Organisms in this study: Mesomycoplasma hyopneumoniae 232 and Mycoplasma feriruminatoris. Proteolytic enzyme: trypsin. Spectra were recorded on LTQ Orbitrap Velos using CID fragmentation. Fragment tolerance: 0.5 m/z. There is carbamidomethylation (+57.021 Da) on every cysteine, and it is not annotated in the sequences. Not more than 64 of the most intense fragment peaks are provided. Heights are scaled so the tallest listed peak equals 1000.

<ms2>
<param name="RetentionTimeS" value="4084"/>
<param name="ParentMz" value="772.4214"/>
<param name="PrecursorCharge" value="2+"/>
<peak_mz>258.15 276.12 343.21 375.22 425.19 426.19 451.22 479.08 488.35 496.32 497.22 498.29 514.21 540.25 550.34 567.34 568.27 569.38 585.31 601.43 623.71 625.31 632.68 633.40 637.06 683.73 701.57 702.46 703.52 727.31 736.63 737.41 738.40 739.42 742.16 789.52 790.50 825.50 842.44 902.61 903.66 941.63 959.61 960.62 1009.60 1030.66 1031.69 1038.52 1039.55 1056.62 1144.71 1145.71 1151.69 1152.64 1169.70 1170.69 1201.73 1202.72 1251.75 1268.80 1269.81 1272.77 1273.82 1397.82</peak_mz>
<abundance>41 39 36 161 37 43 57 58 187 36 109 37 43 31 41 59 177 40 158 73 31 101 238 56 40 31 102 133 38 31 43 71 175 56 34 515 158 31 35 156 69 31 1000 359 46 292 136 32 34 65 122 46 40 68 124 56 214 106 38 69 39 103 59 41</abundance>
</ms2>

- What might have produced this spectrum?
  AAEAGNAGLSTLIVEK
Match confidence: very strong

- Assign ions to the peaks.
  y(2) = 276.12, y(3) = 375.22, y(4) = 488.35, y(5) = 601.43, y(6) = 702.46, y(7) = 789.52, y(8) = 902.61, y(9) = 959.61, y(10) = 1030.66, y(11) = 1144.71, y(12) = 1201.73, y(13) = 1272.77, y(13)++ = 637.06, y(14)++ = 701.57, b(4) = 343.21, b(6) = 514.21, b(7) = 585.31, b(10) = 842.44, b(12) = 1056.62, b(13) = 1169.70, b(14) = 1268.80, b(15) = 1397.82, y(2)-H2O = 258.15, y(9)-H2O = 941.63, b(6)-H2O = 496.32, b(6)-NH3 = 497.22, b(7)-H2O = 567.34, b(7)-NH3 = 568.27, b(8)-NH3 = 625.31, b(9)-H2O = 737.41, b(9)-NH3 = 738.40, b(10)-NH3 = 825.50, b(12)-H2O = 1038.52, b(12)-NH3 = 1039.55, b(13)-H2O = 1151.69, b(13)-NH3 = 1152.64, b(14)-NH3 = 1251.75, b(6)-NH3 isotope = 498.29, b(7)-NH3 isotope = 569.38, y(6) isotope = 703.52, b(9)-NH3 isotope = 739.42, y(7) isotope = 790.50, y(8) isotope = 903.66, y(9) isotope = 960.62, y(10) isotope = 1031.69, y(11) isotope = 1145.71, b(13) isotope = 1170.69, y(12) isotope = 1202.72, b(14) isotope = 1269.81, y(13) isotope = 1273.82